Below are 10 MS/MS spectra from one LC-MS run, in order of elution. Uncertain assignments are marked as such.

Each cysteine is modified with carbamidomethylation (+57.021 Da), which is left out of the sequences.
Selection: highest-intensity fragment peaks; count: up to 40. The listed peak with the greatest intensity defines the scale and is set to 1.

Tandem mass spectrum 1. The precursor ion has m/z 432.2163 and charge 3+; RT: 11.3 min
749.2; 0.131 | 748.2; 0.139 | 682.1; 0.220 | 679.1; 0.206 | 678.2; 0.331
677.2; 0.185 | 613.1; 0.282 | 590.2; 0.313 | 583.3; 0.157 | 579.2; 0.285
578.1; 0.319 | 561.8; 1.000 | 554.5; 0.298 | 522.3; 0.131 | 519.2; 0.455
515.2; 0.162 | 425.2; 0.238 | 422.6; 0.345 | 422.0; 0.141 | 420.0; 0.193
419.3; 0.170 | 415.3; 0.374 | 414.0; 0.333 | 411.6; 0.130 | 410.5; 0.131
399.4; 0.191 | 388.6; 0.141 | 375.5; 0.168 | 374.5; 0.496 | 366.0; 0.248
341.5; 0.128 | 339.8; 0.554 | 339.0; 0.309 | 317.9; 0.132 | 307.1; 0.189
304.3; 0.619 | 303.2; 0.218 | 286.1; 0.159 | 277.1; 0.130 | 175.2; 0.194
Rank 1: unidentified
Precursor neutral mass: 1293.627 Da

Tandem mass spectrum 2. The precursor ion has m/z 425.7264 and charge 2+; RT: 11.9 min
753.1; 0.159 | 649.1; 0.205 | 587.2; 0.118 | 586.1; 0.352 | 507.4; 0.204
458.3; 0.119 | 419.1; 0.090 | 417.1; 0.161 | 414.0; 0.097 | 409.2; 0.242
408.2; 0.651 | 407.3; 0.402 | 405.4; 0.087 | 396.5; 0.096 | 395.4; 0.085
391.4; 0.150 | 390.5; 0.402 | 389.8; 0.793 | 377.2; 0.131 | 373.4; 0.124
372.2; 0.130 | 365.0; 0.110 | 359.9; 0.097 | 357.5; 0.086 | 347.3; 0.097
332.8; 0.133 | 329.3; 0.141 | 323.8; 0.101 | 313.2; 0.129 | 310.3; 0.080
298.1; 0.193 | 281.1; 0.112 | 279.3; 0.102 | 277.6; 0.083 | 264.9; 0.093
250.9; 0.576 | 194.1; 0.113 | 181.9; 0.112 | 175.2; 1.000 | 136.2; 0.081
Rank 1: no confident match
Precursor neutral mass: 849.438 Da

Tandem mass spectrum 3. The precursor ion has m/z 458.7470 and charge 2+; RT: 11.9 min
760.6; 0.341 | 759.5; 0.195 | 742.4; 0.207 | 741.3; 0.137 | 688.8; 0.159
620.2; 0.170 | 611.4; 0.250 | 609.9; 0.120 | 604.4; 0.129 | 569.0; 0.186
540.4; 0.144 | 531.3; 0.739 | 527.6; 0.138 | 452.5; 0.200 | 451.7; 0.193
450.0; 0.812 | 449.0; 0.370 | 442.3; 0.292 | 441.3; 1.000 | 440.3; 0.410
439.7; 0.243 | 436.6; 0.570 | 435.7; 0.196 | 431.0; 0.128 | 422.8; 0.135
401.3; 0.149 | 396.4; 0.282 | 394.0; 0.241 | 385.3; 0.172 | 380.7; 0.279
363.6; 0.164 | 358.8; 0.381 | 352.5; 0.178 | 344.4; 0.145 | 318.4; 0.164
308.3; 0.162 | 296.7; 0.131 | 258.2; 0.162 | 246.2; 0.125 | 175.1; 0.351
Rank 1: no reliable match
Precursor neutral mass: 915.479 Da

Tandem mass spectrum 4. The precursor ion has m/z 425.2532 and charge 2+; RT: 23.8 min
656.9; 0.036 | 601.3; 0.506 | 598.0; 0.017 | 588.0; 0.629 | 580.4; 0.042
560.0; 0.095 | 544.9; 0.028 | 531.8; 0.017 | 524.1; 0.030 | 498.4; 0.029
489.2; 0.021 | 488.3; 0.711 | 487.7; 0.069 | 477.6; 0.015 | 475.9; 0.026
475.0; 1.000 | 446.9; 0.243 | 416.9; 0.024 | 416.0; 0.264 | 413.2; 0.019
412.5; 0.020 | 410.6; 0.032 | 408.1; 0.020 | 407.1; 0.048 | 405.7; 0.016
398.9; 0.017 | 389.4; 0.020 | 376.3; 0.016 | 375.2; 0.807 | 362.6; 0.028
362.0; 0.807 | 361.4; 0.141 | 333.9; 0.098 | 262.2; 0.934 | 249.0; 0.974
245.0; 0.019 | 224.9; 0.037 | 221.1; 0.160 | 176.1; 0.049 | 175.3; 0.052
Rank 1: not identified
Precursor neutral mass: 848.492 Da

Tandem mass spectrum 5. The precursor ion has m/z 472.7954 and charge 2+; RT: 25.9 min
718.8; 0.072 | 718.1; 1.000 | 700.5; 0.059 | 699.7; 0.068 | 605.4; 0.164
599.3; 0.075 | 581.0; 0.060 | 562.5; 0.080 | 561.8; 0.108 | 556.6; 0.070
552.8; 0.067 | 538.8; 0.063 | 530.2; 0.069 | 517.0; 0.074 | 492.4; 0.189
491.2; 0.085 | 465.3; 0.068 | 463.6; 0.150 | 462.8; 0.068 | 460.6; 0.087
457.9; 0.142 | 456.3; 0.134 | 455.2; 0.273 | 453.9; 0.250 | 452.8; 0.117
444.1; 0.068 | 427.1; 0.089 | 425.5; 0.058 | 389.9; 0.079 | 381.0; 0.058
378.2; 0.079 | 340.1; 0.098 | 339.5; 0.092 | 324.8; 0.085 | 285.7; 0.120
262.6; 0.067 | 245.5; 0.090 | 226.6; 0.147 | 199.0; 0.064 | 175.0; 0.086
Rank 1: IILLSGGSGK [55%]
Precursor neutral mass: 943.576 Da
What each peak is:
492.4: y_6
605.4: y_7
718.1: y_8
340.1: b_3
425.5: a_4
463.6: precursor-H2O++

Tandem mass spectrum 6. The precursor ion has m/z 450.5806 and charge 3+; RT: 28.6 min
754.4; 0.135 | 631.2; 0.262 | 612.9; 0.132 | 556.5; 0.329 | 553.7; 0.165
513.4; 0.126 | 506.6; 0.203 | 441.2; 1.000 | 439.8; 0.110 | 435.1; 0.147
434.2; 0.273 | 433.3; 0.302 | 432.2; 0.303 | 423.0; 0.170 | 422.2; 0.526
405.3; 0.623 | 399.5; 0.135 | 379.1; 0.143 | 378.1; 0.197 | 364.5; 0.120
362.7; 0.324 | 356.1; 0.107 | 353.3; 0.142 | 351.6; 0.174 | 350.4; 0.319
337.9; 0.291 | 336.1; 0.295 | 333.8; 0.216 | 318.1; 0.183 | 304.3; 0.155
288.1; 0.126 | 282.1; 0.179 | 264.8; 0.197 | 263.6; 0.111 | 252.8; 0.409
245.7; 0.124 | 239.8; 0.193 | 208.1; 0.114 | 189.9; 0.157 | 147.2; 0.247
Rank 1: ALPRTGSKGDGYK [25%]
Precursor neutral mass: 1348.720 Da
What each peak is:
147.2: y_1
754.4: y_7
378.1: y_7++
282.1: b_3

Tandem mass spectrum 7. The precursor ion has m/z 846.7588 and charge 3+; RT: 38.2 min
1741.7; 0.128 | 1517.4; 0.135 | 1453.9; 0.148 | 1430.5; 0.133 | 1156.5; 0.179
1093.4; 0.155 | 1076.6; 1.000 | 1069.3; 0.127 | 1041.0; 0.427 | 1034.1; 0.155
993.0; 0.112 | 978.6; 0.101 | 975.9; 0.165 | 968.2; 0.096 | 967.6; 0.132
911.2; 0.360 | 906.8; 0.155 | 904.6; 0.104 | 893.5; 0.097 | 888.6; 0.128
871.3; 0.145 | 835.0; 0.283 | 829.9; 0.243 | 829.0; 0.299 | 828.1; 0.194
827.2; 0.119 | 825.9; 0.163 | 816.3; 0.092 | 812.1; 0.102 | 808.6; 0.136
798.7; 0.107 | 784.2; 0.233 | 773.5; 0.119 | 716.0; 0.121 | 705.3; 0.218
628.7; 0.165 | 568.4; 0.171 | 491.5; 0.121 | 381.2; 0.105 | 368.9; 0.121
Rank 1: GSEIAM[Oxidation]IFQDPM[Oxidation]TSLNPTQKIGK [90%]
Modifications: oxidation on M6 and oxidation on M12
Monoisotopic mass: 2537.2506 Da
Precursor mass error: +1.6 ppm
Precursor neutral mass: 2537.255 Da
What each peak is:
716.0: y_13++
773.5: y_14++
911.2: y_16++
967.6: y_17++
1041.0: y_18++
1076.6: y_19++
827.2: b_15++

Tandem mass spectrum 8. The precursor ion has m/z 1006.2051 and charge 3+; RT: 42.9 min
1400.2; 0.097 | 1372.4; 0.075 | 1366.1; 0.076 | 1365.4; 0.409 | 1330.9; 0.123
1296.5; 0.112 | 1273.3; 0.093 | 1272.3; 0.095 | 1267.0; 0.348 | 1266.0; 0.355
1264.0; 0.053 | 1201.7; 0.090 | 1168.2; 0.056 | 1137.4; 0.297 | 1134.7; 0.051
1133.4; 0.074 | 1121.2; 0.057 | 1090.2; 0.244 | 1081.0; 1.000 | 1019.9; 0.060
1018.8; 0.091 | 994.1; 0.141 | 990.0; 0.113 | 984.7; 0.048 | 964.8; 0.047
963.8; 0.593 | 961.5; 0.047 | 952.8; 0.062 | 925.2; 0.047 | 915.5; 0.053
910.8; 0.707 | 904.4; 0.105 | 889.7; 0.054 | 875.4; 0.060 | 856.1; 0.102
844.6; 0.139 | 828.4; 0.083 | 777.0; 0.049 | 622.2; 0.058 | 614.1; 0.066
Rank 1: EIIEEEIYAPSEAVFTEVPKPQEIQK [90%]
Modifications: none
Monoisotopic mass: 3015.5328 Da
Precursor mass error: +20.1 ppm
Precursor neutral mass: 3015.593 Da
What each peak is:
1296.5: y_11
915.5: y_16++
963.8: y_17++
1081.0: y_19++
1137.4: y_20++
1201.7: y_21++
844.6: y_22+++
1330.9: y_23++
614.1: b_5
856.1: b_7
1090.2: b_9

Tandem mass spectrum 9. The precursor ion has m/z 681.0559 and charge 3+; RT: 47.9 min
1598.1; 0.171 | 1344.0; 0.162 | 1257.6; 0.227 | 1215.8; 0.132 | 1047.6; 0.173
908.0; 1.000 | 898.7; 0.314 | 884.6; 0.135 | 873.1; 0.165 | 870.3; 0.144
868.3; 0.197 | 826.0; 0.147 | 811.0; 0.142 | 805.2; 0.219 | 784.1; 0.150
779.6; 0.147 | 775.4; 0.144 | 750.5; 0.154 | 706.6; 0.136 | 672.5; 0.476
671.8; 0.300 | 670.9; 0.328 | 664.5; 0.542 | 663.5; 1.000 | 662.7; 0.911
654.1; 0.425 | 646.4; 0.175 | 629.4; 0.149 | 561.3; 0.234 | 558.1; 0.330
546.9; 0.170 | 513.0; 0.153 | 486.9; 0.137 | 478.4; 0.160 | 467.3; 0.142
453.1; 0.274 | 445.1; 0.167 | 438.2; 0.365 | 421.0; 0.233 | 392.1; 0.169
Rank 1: IINSDYLKYFIINPVTK [65%]
Precursor neutral mass: 2040.146 Da
What each peak is:
558.1: y_5
908.0: y_15++
1257.6: b_10
629.4: b_10++
546.9: b_9-H2O++

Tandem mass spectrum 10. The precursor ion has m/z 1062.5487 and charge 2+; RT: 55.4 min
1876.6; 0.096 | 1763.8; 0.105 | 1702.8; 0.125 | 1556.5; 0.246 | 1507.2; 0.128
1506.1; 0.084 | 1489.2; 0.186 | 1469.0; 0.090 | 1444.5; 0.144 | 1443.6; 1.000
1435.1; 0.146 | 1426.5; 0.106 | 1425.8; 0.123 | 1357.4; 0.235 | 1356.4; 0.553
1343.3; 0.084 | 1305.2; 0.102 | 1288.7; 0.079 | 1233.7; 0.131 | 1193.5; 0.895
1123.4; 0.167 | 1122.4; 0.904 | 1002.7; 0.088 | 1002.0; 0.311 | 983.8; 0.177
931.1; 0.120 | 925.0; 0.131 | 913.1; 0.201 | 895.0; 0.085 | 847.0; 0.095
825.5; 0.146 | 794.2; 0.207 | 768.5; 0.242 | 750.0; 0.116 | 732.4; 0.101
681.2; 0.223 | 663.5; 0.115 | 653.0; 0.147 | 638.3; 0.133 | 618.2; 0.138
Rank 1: EFQYLSYAPIMYVSAITK [99%]
Modifications: none
Monoisotopic mass: 2123.0649 Da
Precursor mass error: +8.4 ppm
Precursor neutral mass: 2123.083 Da
What each peak is:
618.2: y_6
1122.4: y_10
1193.5: y_11
1356.4: y_12
1443.6: y_13
1556.5: y_14
681.2: b_5
931.1: b_7
1002.0: b_8
1343.3: b_11
1763.8: b_15
1876.6: b_16
1426.5: y_13-NH3
1702.8: y_15-NH3
750.0: b_6-H2O
913.1: b_7-H2O
653.0: a_5
1123.4: y_10 iso1
1357.4: y_12 iso1
1444.5: y_13 iso1

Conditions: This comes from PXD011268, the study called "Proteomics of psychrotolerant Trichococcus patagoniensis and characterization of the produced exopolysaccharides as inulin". Species: Trichococcus patagoniensis. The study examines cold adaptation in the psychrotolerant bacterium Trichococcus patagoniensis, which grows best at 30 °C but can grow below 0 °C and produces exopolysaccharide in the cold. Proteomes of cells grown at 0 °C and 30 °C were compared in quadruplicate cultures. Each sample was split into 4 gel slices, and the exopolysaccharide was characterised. Conditions of this sample: strain: DSM 18806T; material: cells; treatment: growth at 0 °C; extract: French press lysate, in-gel tryptic digest; fraction: gel slice c. enzyme=trypsin. Spectra were recorded on LTQ Orbitrap using CID fragmentation. MS2 resolution: low (0.5 m/z tolerance).